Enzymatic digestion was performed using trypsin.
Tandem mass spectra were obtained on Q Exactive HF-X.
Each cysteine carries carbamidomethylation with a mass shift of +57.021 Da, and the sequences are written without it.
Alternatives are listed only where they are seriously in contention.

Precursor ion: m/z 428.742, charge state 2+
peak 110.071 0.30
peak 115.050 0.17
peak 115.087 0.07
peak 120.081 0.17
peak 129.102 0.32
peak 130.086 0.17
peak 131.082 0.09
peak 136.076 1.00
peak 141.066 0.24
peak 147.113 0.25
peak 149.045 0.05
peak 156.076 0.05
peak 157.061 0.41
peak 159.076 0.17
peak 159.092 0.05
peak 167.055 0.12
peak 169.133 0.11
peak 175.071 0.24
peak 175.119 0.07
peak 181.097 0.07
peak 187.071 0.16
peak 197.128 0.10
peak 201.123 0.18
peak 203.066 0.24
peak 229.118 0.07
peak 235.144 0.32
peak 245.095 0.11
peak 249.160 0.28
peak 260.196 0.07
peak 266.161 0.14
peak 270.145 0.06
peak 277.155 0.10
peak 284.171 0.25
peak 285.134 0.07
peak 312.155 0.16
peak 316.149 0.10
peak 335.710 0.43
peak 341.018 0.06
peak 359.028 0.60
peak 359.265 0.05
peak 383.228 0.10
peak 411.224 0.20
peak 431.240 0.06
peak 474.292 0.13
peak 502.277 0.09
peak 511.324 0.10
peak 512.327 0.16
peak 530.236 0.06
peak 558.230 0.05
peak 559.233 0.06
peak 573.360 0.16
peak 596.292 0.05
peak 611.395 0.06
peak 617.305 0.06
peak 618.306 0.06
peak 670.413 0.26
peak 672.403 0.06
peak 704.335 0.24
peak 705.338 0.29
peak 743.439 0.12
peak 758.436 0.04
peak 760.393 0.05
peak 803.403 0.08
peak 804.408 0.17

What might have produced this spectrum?
1. ADPVDVLK - 99%

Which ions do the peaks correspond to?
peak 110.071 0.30 [unassigned]
peak 115.050 0.17 [unassigned]
peak 115.087 0.07 [unassigned]
peak 120.081 0.17 [unassigned]
peak 129.102 0.32 [y1-H2O]
peak 130.086 0.17 [y1-NH3]
peak 131.082 0.09 [unassigned]
peak 136.076 1.00 [unassigned]
peak 141.066 0.24 [unassigned]
peak 147.113 0.25 [y1]
peak 149.045 0.05 [unassigned]
peak 156.076 0.05 [unassigned]
peak 157.061 0.41 [unassigned]
peak 159.076 0.17 [a2]
peak 159.092 0.05 [unassigned]
peak 167.055 0.12 [unassigned]
peak 169.133 0.11 [unassigned]
peak 175.071 0.24 [unassigned]
peak 175.119 0.07 [unassigned]
peak 181.097 0.07 [unassigned]
peak 187.071 0.16 [b2]
peak 197.128 0.10 [unassigned]
peak 201.123 0.18 [unassigned]
peak 203.066 0.24 [unassigned]
peak 229.118 0.07 [unassigned]
peak 235.144 0.32 [unassigned]
peak 245.095 0.11 [unassigned]
peak 249.160 0.28 [unassigned]
peak 260.196 0.07 [y2]
peak 266.161 0.14 [unassigned]
peak 270.145 0.06 [unassigned]
peak 277.155 0.10 [unassigned]
peak 284.171 0.25 [unassigned]
peak 285.134 0.07 [unassigned]
peak 312.155 0.16 [unassigned]
peak 316.149 0.10 [unassigned]
peak 335.710 0.43 [y6++]
peak 341.018 0.06 [unassigned]
peak 359.028 0.60 [unassigned]
peak 359.265 0.05 [y3]
peak 383.228 0.10 [unassigned]
peak 411.224 0.20 [unassigned]
peak 431.240 0.06 [unassigned]
peak 474.292 0.13 [y4]
peak 502.277 0.09 [unassigned]
peak 511.324 0.10 [unassigned]
peak 512.327 0.16 [unassigned]
peak 530.236 0.06 [unassigned]
peak 558.230 0.05 [unassigned]
peak 559.233 0.06 [unassigned]
peak 573.360 0.16 [y5]
peak 596.292 0.05 [unassigned]
peak 611.395 0.06 [unassigned]
peak 617.305 0.06 [unassigned]
peak 618.306 0.06 [unassigned]
peak 670.413 0.26 [y6]
peak 672.403 0.06 [unassigned]
peak 704.335 0.24 [unassigned]
peak 705.338 0.29 [unassigned]
peak 743.439 0.12 [unassigned]
peak 758.436 0.04 [unassigned]
peak 760.393 0.05 [unassigned]
peak 803.403 0.08 [unassigned]
peak 804.408 0.17 [unassigned]

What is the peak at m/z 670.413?
The peak at m/z 670.413 is the ion y6, which here means the last 6 residues (PVDVLK), charge 1+.

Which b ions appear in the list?
b2.

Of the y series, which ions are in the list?
y1, y2, y3, y4, y5 and y6.

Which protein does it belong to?
Collagen alpha-3(V) chain (COL5A3, P25940, Homo sapiens), residues 29 to 36.